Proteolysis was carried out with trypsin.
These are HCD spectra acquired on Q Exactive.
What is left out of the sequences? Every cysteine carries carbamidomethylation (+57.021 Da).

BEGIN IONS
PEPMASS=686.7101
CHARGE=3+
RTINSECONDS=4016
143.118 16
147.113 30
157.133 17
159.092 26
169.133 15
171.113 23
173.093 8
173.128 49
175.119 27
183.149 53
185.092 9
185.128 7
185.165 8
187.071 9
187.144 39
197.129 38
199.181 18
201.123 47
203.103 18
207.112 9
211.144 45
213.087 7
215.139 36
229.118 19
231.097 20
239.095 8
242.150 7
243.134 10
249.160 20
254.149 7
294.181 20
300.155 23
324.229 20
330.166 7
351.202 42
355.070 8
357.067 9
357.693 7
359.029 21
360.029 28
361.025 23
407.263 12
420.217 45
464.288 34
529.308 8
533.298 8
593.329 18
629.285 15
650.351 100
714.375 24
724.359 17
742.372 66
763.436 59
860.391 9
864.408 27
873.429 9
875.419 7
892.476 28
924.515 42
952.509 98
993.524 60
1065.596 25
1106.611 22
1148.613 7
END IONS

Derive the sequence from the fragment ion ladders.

Given a precursor m/z of 686.7101 and a charge of 3+, the neutral mass equals 2057.108 Da.

The y-ion series, read from the C-terminus, with a start of 19.018 (water plus a proton):
y1 147.113: +128.095 = K
y2 294.181: +147.068 = F
y3 351.202: +57.021 = G
y4 464.288: +113.086 = L/I
y5 593.329: +129.041 = E
y6 650.351: +57.022 = G
y7 763.436: +113.085 = L/I
y8 892.476: +129.040 = E
y9 993.524: +101.048 = T
y10 1106.611: +113.087 = L/I
The last y ion falls 951.50 short of MH+, which corresponds to a stretch that the mass alone does not identify

b ladder (N-terminus first), start = proton (1.007):
b? 629.285: +628.278 = a stretch that the mass alone does not identify
b? 742.372: +113.087 = L/I
b? 952.509: +210.137 = a gap that could be L/I + P
b? 1065.596: +113.087 = L/I

Result: [628.278]L[210.137]LTELGELGFK, incomplete where a mass is shown. Any L could be I.

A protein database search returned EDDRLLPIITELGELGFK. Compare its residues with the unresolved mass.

628.278: EDDRL, 628.282 by calculation
210.137: PI, 210.137 by calculation
The peptide's calculated mass is 2057.104 Da.

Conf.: near certain
What each peak is: 143.118 (LG-CO internal), 147.113 (y1+), 171.113 (LG internal), 183.149 (LP-CO internal), 187.071 (GE internal), 187.144 (IT-CO internal), 197.129 (IT-H2O internal), 203.103 (TE-CO internal), 211.144 (LP internal), 213.087 (TE-H2O internal), 215.139 (IT internal), 231.097 (TE internal), 243.134 (EL internal), 294.181 (y2+), 300.155 (ELG internal), 324.229 (LLP internal), 351.202 (y3+), 420.217 (b7++), 464.288 (y4+), 533.298 (b9++), 593.329 (y5+), 629.285 (b5+), 650.351 (y6+), 714.375 (a6+), 724.359 (b6-H2O+), 742.372 (b6+), 763.436 (y7+), 892.476 (y8+), 924.515 (a8+), 952.509 (b8+), 993.524 (y9+), 1065.596 (b9+), 1106.611 (y10+)